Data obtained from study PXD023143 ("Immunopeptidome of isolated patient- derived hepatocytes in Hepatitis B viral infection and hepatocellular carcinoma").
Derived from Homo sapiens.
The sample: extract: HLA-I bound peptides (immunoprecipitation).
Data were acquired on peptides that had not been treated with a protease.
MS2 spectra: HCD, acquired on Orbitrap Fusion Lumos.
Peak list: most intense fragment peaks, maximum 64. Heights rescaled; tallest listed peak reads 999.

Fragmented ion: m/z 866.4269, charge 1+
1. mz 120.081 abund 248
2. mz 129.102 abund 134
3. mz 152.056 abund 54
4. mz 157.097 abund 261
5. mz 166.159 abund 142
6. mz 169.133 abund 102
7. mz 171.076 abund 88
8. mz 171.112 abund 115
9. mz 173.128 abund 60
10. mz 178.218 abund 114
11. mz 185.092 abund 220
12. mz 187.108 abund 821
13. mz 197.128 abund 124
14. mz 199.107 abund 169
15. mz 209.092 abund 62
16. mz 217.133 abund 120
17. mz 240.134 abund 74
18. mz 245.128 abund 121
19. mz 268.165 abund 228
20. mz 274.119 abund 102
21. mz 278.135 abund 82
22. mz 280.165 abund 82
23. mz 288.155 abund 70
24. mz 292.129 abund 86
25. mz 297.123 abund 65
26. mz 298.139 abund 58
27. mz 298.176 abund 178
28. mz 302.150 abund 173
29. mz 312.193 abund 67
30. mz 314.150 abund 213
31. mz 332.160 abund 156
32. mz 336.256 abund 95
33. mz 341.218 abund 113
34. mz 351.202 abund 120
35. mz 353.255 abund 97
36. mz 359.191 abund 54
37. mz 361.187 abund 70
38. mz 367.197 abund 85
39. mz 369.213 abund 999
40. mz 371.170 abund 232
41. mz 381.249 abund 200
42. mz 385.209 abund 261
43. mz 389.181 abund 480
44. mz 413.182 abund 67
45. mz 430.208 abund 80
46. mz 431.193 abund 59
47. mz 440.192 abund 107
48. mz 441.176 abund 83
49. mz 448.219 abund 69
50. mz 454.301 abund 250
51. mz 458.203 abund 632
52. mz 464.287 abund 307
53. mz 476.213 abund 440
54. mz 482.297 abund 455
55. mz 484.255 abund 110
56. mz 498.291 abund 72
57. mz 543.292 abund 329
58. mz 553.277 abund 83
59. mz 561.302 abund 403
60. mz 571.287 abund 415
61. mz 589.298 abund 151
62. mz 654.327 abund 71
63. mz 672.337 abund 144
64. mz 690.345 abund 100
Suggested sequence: SPFGSITSA
Conf.: confident, 99%
Alternative assignments: none close
PTMs: none
Chemical formula: C38H59N9O14
Calculated monoisotopic mass: 865.4181 Da
Precursor mass error: +1.7 ppm
Intensity explained: 38%
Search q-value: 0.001
Source protein: Polyadenylate-binding protein 4 (PABPC4, Q13310)
Position in protein: 315-323
Taxon: Homo sapiens
Observed mass: 865.420 Da
Order not shown by the fragments: S1-P2, S8-A9
Peak assignments: 278.135: y3 +TSA | 185.092: b2 +SP | 332.160: b3 +F | 389.181: b4 +G | 476.213: b5 +S | 589.298: b6 +I | 690.345: b7 +T | 371.170: b4-H2O | 458.203: b5-H2O | 571.287: b6-H2O | 672.337: b7-H2O | 157.097: a2 | 361.187: a4 | 448.219: a5 | 561.302: a6 | 274.119: int. FGS-H2O | 292.129: int. FGS | 302.150: int. PFG | 359.191: int. GSIT | 120.081: F immonium